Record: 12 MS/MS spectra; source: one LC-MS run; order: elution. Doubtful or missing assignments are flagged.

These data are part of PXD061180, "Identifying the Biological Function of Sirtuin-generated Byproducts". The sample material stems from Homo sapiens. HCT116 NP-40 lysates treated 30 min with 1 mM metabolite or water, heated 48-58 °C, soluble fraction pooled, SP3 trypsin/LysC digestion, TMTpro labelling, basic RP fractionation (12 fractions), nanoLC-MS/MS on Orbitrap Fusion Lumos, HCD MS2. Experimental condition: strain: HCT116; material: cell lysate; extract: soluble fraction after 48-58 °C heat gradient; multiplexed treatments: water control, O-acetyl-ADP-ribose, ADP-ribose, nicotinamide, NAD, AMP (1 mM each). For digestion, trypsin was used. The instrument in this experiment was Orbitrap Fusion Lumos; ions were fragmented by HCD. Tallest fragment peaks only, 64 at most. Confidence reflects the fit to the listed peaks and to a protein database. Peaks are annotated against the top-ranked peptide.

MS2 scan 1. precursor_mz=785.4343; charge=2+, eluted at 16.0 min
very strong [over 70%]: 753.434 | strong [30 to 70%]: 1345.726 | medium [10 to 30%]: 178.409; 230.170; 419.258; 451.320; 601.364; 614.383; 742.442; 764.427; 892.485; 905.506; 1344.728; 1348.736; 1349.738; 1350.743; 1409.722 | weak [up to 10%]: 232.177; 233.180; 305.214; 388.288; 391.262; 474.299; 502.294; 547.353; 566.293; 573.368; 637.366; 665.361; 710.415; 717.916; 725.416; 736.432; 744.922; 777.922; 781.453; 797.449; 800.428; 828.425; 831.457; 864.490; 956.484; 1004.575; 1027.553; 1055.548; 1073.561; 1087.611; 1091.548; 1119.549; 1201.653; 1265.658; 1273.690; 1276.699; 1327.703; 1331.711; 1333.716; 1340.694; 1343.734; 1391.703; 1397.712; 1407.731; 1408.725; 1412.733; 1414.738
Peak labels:
y1	451.320
y2	614.383
y3	742.442
y4	905.506
y5	1004.575
b1	419.258
b2	566.293
b3	665.361
b4	828.425
b5	956.484
b6	1119.549
y3-NH3	725.416
y6-CH4SO	1087.611
b2-CH4SO	502.294
b3-CH4SO	601.364
b4-CH4SO	764.427
b5-CH4SO	892.485
b6-CH4SO	1055.548
a1	391.262
a3	637.366
a4	800.428
a6	1091.548
parent-CH4SO(2+)	753.434
tag ion	305.214
Best match: (tmtpro)-NM(ox)VYQYK(tmtpro)
Probability correct: 0.99
Chemical formula: C59[13C]14H114N12[15N]4O19S
Source protein: Proteasome subunit beta type-5 (PSMB5, P28074)
Location: 144-150
Precursor neutral mass: 1568.854 Da
Order not shown by the fragments: none

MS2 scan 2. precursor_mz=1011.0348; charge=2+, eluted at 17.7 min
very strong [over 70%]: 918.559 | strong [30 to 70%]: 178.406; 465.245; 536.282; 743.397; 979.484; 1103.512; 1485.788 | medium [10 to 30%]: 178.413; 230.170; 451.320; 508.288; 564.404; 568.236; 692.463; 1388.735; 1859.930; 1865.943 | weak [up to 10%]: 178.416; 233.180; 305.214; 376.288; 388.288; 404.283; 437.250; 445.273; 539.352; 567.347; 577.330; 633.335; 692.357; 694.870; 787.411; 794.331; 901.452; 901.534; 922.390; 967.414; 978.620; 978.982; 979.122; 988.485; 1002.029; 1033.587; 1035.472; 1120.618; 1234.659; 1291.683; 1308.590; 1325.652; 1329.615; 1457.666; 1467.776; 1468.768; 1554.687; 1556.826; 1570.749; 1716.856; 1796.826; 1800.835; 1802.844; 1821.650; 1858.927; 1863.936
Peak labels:
y1	451.320
y2	564.404
y3	692.463
y5	918.559
y6	1033.587
y7	1120.618
y8	1234.659
y9	1291.683
y10	1388.735
y10(2+)	694.870
y11	1485.788
y11(2+)	743.397
y12	1556.826
b1	465.245
b2	536.282
b3	633.335
b5	787.411
b6	901.452
b7	988.485
b8	1103.512
b10	1329.615
b11	1457.666
b12	1570.749
y5-NH3	901.534
y11-H2O	1467.776
y11-NH3	1468.768
a1	437.250
a2	508.288
parent-H2O(2+)	1002.029
internal PPGNSD	568.236
tag ion	305.214
Best match: (tmtpro)-C(cam)APPGNSDPEQLK(tmtpro)
Probability correct: 0.99
Chemical formula: C74[13C]14H143N19[15N]4O28S
Source protein: Phosphopentomutase (PGM2, Q96G03)
Location: 573-585
Precursor neutral mass: 2020.055 Da
Order not shown by the fragments: P9-E10

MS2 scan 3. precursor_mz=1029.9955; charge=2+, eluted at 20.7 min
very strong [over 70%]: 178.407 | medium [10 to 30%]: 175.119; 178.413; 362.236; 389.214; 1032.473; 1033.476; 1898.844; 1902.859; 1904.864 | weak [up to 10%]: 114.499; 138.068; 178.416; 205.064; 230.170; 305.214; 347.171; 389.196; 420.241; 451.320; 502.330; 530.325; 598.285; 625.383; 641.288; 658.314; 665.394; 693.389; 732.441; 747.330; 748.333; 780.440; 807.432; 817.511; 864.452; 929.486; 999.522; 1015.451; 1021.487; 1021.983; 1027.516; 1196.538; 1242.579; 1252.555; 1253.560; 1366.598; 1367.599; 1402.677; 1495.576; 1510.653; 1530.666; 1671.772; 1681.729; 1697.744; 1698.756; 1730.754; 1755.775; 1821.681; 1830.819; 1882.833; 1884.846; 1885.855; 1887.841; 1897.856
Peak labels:
y1	175.119
y3	389.214
y6	658.314
y10	1032.473
y12	1252.555
y13	1366.598
y16	1697.744
b1	362.236
b3	530.325
b4	693.389
b5	807.432
b6	864.452
b7	1027.516
y6-NH3	641.288
y10-NH3	1015.451
a3	502.330
a4	665.394
a7	999.522
parent-NH3(2+)	1021.487
tag ion	305.214
parent-NH3(2+)+i	1021.983
y10+i	1033.476
Best match: (tmtpro)-GPAYNGYPGGYPGDVDR
Probability correct: 0.99
Chemical formula: C86[13C]7H132N22[15N]2O29
Source protein: Lipolysis-stimulated lipoprotein receptor (LSR, Q86X29)
Location: 346-362
Precursor neutral mass: 2057.976 Da
Order not shown by the fragments: P2-A3, P8-Y11, P12-D14, V15-D16

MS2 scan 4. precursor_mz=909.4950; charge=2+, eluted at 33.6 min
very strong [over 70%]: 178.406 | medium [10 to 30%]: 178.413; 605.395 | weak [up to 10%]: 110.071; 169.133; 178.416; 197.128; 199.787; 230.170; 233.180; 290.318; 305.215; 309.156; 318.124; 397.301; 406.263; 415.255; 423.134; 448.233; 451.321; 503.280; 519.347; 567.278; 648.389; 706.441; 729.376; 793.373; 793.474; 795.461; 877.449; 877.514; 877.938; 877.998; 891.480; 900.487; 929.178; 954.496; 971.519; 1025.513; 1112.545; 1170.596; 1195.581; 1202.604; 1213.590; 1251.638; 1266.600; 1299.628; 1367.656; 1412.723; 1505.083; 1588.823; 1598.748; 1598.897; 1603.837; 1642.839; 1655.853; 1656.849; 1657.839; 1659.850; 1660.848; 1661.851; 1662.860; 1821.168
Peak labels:
y1	451.321
y3	605.395
y4	706.441
y5	793.474
y8	1170.596
y9	1299.628
y10	1412.723
b1	406.263
b2	519.347
b3	648.389
b4	795.461
b6	1025.513
b7	1112.545
b8	1213.590
b10	1367.656
y6-NH3	891.480
b8-H2O	1195.581
parent-H2O(2+)	900.487
tag ion	305.215
Best match: (tmtpro)-TIEFDDSTPGK(tmtpro)
Probability correct: 0.99
Chemical formula: C68[13C]14H130N14[15N]4O27
Source protein: Centrosomal protein of 170 kDa (CEP170, Q5SW79)
Location: 281-291
Precursor neutral mass: 1816.975 Da
Order not shown by the fragments: P9-G10

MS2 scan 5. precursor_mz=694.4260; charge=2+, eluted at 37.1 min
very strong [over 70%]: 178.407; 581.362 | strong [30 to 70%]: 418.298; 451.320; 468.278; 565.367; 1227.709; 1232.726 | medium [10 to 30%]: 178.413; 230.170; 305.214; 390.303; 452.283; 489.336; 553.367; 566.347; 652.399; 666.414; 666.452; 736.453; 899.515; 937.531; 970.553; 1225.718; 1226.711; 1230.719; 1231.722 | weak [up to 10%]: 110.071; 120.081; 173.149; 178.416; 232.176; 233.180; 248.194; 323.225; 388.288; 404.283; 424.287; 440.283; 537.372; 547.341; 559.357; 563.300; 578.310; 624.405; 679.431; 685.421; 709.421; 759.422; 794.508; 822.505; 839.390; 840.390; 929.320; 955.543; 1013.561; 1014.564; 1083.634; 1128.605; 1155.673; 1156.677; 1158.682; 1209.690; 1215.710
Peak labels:
y1	451.320
y2	566.347
y3	679.431
y4	736.453
y5	899.515
y6	970.553
b1	418.298
b2	489.336
b3	652.399
b4	709.421
b5	822.505
b6	937.531
a1	390.303
a3	624.405
a5	794.508
parent-H2O(2+)	685.421
tag ion	305.214
Best match: (tmtpro)-LAYGLDK(tmtpro)
Probability correct: 0.50
Other possibilities: (tmtpro)-IAYGLDK(tmtpro), 0.50
Leucine and isoleucine cannot be told apart here.
Precursor neutral mass: 1386.837 Da

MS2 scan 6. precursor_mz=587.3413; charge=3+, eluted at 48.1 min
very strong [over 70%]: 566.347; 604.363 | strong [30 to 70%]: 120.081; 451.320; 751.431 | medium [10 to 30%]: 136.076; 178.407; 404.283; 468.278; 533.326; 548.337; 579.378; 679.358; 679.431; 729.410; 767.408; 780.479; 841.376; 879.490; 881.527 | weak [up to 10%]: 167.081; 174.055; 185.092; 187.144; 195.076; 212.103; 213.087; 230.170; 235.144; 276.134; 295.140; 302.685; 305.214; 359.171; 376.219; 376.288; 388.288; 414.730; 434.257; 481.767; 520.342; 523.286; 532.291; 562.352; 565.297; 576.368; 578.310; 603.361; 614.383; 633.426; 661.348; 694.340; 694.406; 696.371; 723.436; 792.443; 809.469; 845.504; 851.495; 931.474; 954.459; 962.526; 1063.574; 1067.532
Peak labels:
y1	451.320
y2	566.347
y3	679.431
y4	780.479
y5	881.527
b1	404.283
b2	533.326
b3	604.363
b4	751.431
b5	879.490
y2-H2O	548.337
b6-H2O	962.526
b7-H2O	1063.574
a1	376.288
a3	576.368
a4	723.436
a5	851.495
internal FQ	276.134
immonium F	120.081
tag ion	305.214
Best match: (tmtpro)-VEAFQTTIS(fo)K(tmtpro)
Probability correct: 0.90
Chemical formula: C67[13C]14H132N14[15N]4O24
Source protein: Proteasome activator complex subunit 2 (PSME2, Q9UL46)
Location: 157-166
Precursor neutral mass: 1759.002 Da
Order not shown by the fragments: none

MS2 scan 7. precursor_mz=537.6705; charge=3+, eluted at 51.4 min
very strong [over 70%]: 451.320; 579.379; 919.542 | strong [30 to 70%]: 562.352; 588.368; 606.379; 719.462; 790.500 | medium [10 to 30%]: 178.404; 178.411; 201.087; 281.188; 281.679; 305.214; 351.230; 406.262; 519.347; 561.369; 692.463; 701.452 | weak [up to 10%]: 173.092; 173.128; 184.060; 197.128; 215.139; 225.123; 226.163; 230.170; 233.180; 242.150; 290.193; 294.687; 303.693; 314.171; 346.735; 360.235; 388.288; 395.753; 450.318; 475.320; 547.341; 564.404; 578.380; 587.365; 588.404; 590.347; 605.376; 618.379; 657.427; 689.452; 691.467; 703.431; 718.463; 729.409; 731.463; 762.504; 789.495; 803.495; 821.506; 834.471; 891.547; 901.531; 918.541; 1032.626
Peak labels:
y1	451.320
y1(2+)	226.163
y2	579.379
y2(2+)	290.193
y3	692.463
y3(2+)	346.735
y4	821.506
b1	406.262
b2	519.347
b3	606.379
b4	719.462
b5	790.500
b6	919.542
b7	1032.626
y2-H2O	561.369
y2-NH3	562.352
y2-NH3(2+)	281.679
y4-H2O	803.495
b3-H2O	588.368
b4-H2O	701.452
b6-H2O	901.531
a3	578.380
a4	691.467
a5	762.504
a6	891.547
internal AE-CO	173.092
internal AE	201.087
internal IQ	242.150
internal LAE	314.171
tag ion	305.214
Best match: (tmtpro)-TLSLAEIQK(tmtpro)
Probability correct: 0.99
Chemical formula: C60[13C]14H129N13[15N]4O21
Source protein: GRB10-interacting GYF protein 2 (GIGYF2, Q6Y7W6)
Location: 943-951
Precursor neutral mass: 1609.990 Da
Order not shown by the fragments: none

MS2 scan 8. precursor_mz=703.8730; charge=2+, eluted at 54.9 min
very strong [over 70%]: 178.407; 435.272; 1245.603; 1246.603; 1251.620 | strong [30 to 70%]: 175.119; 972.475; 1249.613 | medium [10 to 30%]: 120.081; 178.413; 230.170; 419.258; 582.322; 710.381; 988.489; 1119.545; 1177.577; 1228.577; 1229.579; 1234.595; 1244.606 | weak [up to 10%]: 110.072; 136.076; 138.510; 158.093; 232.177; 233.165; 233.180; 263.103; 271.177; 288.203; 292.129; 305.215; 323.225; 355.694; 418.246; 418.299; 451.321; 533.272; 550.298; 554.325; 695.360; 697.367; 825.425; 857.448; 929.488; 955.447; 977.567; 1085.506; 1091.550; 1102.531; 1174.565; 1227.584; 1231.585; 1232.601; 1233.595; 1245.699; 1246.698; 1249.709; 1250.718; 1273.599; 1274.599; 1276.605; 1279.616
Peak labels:
y1	175.119
y2	288.203
y3	435.272
y4	550.298
y5	697.367
y6	825.425
y7	988.489
b1	419.258
b2	582.322
b3	710.381
b4	857.448
b5	972.475
b6	1119.545
y1-NH3	158.093
y2-NH3	271.177
y3-NH3	418.246
y4-NH3	533.272
b5-NH3	955.447
a2	554.325
a6	1091.550
parent-NH3(2+)	695.360
immonium F	120.081
immonium Y	136.076
tag ion	305.215
Best match: (tmtpro)-NYQFDFLR
Probability correct: 0.99
Chemical formula: C60[13C]7H96N14[15N]2O17
Source protein: Splicing factor 3A subunit 1 (SF3A1, Q15459)
Location: 192-199
Precursor neutral mass: 1405.731 Da
Order not shown by the fragments: none

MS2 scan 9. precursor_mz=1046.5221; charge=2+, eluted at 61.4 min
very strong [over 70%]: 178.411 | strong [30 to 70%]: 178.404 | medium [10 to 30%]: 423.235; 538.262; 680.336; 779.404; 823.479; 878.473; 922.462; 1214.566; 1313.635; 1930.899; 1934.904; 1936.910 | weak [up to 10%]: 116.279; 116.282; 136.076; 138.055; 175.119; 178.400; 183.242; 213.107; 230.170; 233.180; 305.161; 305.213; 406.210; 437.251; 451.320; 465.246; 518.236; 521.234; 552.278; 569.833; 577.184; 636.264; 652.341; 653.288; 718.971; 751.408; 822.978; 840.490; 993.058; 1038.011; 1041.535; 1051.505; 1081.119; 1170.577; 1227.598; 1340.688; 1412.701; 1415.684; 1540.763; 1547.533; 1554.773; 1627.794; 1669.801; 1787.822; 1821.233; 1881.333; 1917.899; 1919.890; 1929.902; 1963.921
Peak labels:
y1	175.119
y3	423.235
y4	538.262
y5	653.288
y8	922.462
y9	1051.505
y10	1214.566
y11	1313.635
y12	1412.701
y13	1540.763
y14	1627.794
b1	465.246
b2	552.278
b3	680.336
b4	779.404
b5	878.473
b6	1041.535
b7	1170.577
b8	1227.598
b9	1340.688
b11	1554.773
b12	1669.801
y2-NH3	305.161
y3-NH3	406.210
y4-NH3	521.234
y5-NH3	636.264
a1	437.251
a3	652.341
a4	751.408
parent-NH3(2+)	1038.011
immonium Y	136.076
tag ion	305.213
Best match: (tmtpro)-C(cam)SQVVYEGLVDDTFR
Probability correct: 0.99
Chemical formula: C85[13C]7H143N21[15N]2O30S
Source protein: Vacuolar protein sorting-associated protein 33B (VPS33B, Q9H267)
Location: 242-256
Precursor neutral mass: 2091.030 Da
Order not shown by the fragments: T13-F14

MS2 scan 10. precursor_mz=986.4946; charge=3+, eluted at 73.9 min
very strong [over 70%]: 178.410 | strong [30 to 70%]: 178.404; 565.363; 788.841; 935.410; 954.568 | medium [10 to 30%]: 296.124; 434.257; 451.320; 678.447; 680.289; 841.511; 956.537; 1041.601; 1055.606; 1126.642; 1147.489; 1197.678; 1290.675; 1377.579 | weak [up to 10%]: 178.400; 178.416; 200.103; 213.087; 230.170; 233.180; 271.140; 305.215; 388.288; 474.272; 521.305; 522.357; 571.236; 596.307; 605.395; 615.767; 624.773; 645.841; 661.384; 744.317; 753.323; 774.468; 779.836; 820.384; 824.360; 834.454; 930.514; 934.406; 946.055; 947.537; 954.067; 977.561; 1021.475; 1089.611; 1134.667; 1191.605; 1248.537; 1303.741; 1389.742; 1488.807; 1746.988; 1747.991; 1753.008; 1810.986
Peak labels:
y1	451.320
y2	565.363
y3	678.447
y4	841.511
y5	956.537
y6	1055.606
y7	1126.642
y8	1197.678
y14	1810.986
b1	434.257
b5	820.384
b6	935.410
b8	1147.489
b9	1248.537
b10	1377.579
internal QAA	271.140
internal PDTEQ	571.236
tag ion	305.215
Best match: (tmtpro)-EPACDDPDTEQAALAAVDYINK(tmtpro)
Probability correct: 0.99
Chemical formula: C115[13C]14H203N27[15N]4O45S
Source protein: Alpha-2-HS-glycoprotein (AHSG, P12763)
Location: 29-50
Precursor neutral mass: 2956.462 Da
Order not shown by the fragments: P2-D5, P7-D8, Q11-L14

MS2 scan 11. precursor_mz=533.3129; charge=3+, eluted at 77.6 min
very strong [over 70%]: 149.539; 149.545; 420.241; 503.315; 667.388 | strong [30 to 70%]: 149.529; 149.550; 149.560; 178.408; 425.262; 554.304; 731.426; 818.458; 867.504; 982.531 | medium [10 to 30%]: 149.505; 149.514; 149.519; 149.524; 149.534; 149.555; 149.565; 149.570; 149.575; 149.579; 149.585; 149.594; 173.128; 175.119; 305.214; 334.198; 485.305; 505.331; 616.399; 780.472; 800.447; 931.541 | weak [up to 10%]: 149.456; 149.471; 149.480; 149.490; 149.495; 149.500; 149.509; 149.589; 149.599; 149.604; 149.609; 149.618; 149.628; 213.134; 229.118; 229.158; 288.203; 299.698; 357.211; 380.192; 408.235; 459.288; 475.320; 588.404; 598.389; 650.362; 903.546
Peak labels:
y1	175.119
y2	288.203
y3	425.262
y3(2+)	213.134
y4	554.304
y5	667.388
y5(2+)	334.198
y6	780.472
y7	867.504
y8	982.531
b2	503.315
b3	616.399
b4	731.426
b5	818.458
b6	931.541
y3-NH3	408.235
y5-NH3	650.362
b2-H2O	485.305
b3-H2O	598.389
b5-H2O	800.447
a2	475.320
a3	588.404
a6	903.546
internal ID	229.118
internal IEH	380.192
tag ion	305.214
Best match: (tmtpro)-PTIDSIIEHLR
Probability correct: 0.99
Chemical formula: C65[13C]7H121N17[15N]2O21
Source protein: Heat shock 70 kDa protein 12A (HSPA12A, O43301)
Location: 454-464
Precursor neutral mass: 1596.917 Da
Order not shown by the fragments: P1-T2

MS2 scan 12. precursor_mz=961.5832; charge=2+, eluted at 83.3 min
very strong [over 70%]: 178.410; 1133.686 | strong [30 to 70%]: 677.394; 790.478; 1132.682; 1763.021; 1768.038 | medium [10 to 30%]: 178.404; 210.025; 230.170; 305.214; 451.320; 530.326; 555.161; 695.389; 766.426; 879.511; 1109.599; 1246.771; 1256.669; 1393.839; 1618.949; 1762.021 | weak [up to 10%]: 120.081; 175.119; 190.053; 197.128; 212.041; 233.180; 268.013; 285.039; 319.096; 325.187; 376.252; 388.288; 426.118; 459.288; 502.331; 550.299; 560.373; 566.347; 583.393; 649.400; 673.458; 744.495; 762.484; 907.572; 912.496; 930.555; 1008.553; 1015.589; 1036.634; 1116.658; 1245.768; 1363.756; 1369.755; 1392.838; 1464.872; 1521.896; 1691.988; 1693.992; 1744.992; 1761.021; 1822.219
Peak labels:
y1	175.119
y5	583.393
y8	907.572
y11	1132.682
y12	1245.768
y13	1392.838
b2	459.288
b3	530.326
b4	677.394
b5	790.478
b8	1015.589
a3	502.331
a4	649.400
a5	762.484
internal PVQ	325.187
internal PGAPVQ	550.299
immonium F	120.081
tag ion	305.214
Best match: (tmtpro)-PGAFIPGAPVQPVVLR
Probability correct: 0.85
Chemical formula: C85[13C]7H149N21[15N]2O21
Source protein: Lysophosphatidylcholine acyltransferase 1 (LPCAT1, Q8NF37)
Location: 222-237
Precursor neutral mass: 1921.152 Da
Order not shown by the fragments: P1-G2, P6-A8, P9-Q11, P12-L15